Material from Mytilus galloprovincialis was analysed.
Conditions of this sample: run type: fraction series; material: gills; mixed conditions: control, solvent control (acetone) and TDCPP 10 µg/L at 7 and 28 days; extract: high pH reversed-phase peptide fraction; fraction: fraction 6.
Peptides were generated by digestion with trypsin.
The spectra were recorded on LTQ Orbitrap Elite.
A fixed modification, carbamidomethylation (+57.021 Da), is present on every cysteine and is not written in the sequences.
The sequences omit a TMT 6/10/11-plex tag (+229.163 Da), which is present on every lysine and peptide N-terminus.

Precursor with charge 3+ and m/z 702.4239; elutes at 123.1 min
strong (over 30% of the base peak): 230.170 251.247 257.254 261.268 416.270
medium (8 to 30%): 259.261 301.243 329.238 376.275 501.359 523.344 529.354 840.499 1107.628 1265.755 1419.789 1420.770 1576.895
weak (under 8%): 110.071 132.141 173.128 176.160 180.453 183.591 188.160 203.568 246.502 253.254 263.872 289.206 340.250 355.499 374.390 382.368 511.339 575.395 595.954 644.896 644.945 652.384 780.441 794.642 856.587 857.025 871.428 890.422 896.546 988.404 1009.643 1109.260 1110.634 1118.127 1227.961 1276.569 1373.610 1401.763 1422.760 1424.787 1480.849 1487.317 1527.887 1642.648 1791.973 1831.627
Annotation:
tag ion 230.170
a1 301.243
b1 329.238
y1 376.275
b2 416.270
a3 501.359
b3-H2O 511.339
y2 523.344
b3 529.354
y3 652.384
y10-NH3(2+) 780.441
b6 840.499
y4 1009.643
y7 1265.755
y10 1576.895
Suggested sequence: VSLPVDGAQKEFK
Assignment confidence: confident
Molecular formula: C88[13C]12H164N19[15N]3O26
Monoisotopic mass: 2104.2501 Da
Mass error: -0.1 ppm
Bonds covered: 8 of 12
Protein: Uncharacterized protein (MGAL_10B009236, A0A8B6CCQ9)
Protein positions: 46-58
Measured neutral mass: 2104.250 Da
Residues the ladder does not order: P4-D6, G7-Q9